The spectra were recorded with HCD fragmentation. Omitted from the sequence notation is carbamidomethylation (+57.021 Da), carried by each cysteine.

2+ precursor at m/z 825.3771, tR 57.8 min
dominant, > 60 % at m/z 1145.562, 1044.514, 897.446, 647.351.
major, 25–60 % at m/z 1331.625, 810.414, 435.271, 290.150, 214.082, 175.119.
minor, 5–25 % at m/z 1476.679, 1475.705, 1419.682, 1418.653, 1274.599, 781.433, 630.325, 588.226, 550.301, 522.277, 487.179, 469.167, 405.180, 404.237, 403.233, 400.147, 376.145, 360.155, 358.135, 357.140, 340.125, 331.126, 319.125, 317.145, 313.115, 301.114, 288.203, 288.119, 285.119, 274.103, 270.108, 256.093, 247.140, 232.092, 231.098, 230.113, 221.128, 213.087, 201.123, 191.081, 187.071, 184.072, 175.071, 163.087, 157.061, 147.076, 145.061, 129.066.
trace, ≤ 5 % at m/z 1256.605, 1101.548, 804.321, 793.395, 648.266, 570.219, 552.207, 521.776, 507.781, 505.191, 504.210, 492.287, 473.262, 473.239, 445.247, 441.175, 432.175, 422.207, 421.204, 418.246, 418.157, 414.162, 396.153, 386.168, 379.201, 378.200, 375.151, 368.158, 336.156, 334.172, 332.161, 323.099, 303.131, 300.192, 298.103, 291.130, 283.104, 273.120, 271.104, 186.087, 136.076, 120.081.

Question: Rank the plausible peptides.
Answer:
- SSGSGETFSYPDFLR (99%)

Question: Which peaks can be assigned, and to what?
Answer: imm(F) (120.08) | imm(Y) (136.08) | internal-SG (145.06) | a2 (147.08) | b2-H2O (157.06) | b2 (175.07) | y1 (175.12) | internal-GE (187.07) | internal-PD (213.09) | b3-H2O (214.08) | internal-ET (231.10) | b3 (232.09) | internal-SGE-H2O (256.09) | internal-GET-H2O (270.11) | internal-SGE (274.10) | internal-GET (288.12) | y2 (288.20) | a4 (291.13) | b4-H2O (301.11) | b4 (319.13) | internal-GSGE (331.13) | internal-TFS (336.16) | b5-H2O (358.14) | internal-PDF (360.16) | internal-SGET (375.15) | b5 (376.15) | y3-NH3 (418.25) | y3 (435.27) | internal-PDFL (473.24) | b6-H2O (487.18) | b6 (505.19) | y4 (550.30) | b7-H2O (588.23) | y5-NH3 (630.33) | y5 (647.35) | y6-NH3 (793.40) | y6 (810.41) | y7 (897.45) | y8 (1044.51) | y9 (1145.56) | y10-H2O (1256.61) | y10 (1274.60) | y11 (1331.63) | y12 (1418.65)

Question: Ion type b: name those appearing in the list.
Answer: b2, b3, b4, b5 and b6.

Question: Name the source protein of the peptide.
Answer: Allograft inflammatory factor 1 (AIF1, P55008), residues 94 to 108.

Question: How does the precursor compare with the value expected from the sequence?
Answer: Error +1.7 ppm vs. calculated m/z 825.3757.

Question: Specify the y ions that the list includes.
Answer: y1, y2, y3, y4, y5, y6, y7, y8, y9, y10, y11 and y12.